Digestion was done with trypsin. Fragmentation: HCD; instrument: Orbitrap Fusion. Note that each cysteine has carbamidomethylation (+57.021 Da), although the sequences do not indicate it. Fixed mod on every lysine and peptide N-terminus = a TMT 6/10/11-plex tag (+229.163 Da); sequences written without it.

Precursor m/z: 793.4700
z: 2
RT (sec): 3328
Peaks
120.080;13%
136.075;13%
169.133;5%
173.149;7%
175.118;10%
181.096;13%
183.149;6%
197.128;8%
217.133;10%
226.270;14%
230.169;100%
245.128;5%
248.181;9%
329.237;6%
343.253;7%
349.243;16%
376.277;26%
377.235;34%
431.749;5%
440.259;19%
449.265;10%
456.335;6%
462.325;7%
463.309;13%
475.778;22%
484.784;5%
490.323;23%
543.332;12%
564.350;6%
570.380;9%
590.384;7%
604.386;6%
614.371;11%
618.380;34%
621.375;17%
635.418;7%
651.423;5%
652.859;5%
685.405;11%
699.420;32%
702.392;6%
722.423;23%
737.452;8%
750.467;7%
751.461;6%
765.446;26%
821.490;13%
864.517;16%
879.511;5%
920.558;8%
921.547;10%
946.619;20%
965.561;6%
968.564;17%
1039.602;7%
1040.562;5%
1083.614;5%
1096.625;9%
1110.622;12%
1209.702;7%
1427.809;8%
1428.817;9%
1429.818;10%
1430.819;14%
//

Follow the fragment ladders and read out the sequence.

The neutral mass of the precursor (m/z 793.4700, 2+) is 1584.925 Da.

The y ions, taken from the C-terminus, build up from water plus a proton (19.018):
y1 376.277: +357.259 = K(+229.16)
y2 463.309: +87.032 = S
y3 564.350: +101.041 = T
y4 621.375: +57.025 = G
y5 722.423: +101.048 = T
y6 821.490: +99.067 = V
y7 968.564: +147.074 = F
y8 1096.625: +128.061 = Q
y9 1209.702: +113.077 = L/I
From the final y ion to the full peptide (MH+): 376.23 = F with the terminal +229.16

b-ion series, N-terminus onward, starting at 1.007 (a proton):
b1 377.235: +376.228 = F with the terminal +229.16
b2 490.323: +113.088 = L/I
b3 618.380: +128.057 = Q
b4 765.446: +147.066 = F
b5 864.517: +99.071 = V
b6 965.561: +101.044 = T

matched_peptide = FLQFVTGTSK; calculated_mass = 1584.928 Da. The steps do not tell L from I, so the letters chosen there are not shown by the ladders.

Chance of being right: 0.99
Ion assignments:
120.080: immonium F
230.169: cleaved tag
349.243: a1
376.277: y1
377.235: b1
462.325: a2
463.309: y2
475.778: y7-H2O 2+
484.784: y7 2+
490.323: b2
564.350: y3
590.384: a3
618.380: b3
621.375: y4
722.423: y5
737.452: a4
765.446: b4
821.490: y6
864.517: b5
965.561: b6
968.564: y7
1096.625: y8
1209.702: y9